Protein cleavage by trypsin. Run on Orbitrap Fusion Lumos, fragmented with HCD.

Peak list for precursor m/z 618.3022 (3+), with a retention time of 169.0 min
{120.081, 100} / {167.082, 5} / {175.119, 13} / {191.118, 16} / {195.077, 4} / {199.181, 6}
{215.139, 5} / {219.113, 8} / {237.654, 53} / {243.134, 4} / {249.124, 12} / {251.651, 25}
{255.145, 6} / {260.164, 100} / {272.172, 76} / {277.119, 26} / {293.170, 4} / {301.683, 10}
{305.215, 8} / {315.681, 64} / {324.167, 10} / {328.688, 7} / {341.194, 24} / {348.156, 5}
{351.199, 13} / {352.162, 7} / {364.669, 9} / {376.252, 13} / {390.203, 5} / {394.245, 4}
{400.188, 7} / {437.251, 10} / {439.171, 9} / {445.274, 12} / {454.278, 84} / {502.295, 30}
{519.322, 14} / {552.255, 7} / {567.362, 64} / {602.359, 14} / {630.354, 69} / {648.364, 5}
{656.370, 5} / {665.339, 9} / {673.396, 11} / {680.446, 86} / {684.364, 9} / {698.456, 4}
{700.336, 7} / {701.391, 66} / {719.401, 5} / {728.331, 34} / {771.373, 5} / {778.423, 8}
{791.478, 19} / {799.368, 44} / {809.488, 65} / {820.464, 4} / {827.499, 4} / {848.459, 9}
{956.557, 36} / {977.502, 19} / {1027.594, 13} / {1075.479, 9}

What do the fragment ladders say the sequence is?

Precursor at m/z 618.3022 and 3+, hence neutral mass 1851.885 Da.

y ladder, starting at 19.018 for water plus a proton, read from the C-terminus:
y1 175.119: +156.101 = R
y2 272.172: +97.053 = P
y3 439.171: +166.999 = S(+79.97)
y4 552.255: +113.084 = L/I
y5 665.339: +113.084 = L/I
y6 778.423: +113.084 = L/I
MH+ minus the last y ion: 1074.47 = an unread stretch

b ions, from the N-terminus, starting at a proton (1.007):
b1 376.252: +375.245 = A with the terminal +304.21
b(n) 728.331: +352.079 = an unread stretch
b(n) 799.368: +71.037 = A
b(n) 1075.479: +276.111 = a gap (could be E + F, in either order)

That gives [TMTpro]-A(352.079 Da)A(276.111 Da)LLLS[Phospho]PR; these steps do not settle the rest. L is written for L/I.

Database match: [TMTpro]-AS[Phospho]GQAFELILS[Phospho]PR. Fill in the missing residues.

S[Phospho]GQ weighs 352.078, for the gap of 352.079.
FE weighs 276.111, for the gap of 276.111.
Its calculated mass is 1851.886 Da, and the precursor gives 1851.885.

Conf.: 0.99
Labelled peaks:
F immonium	120.081
y1	175.119
int. AF-CO	191.118
int. EL-CO	215.139
int. AF	219.113
int. EL	243.134
int. FE-CO	249.124
y2-NH3	255.145
y2	272.172
int. FE	277.119
whole tag	305.215
y5-H2O++	324.167
y3-H3PO4	341.194
int. AFE	348.156
b1	376.252
int. FEL	390.203
y3	439.171
b2-H3PO4	445.274
y4-H3PO4	454.278
b3-H3PO4	502.295
y4	552.255
y5-H3PO4	567.362
b4-H3PO4	630.354
y5	665.339
y6-H3PO4	680.446
a4	700.336
b5-H3PO4	701.391
b4	728.331
a5	771.373
y6	778.423
b5	799.368
y7-H3PO4	809.488
b6-H3PO4	848.459
y8-H3PO4	956.557
b7-H3PO4	977.502
y9-H3PO4	1027.594
b7	1075.479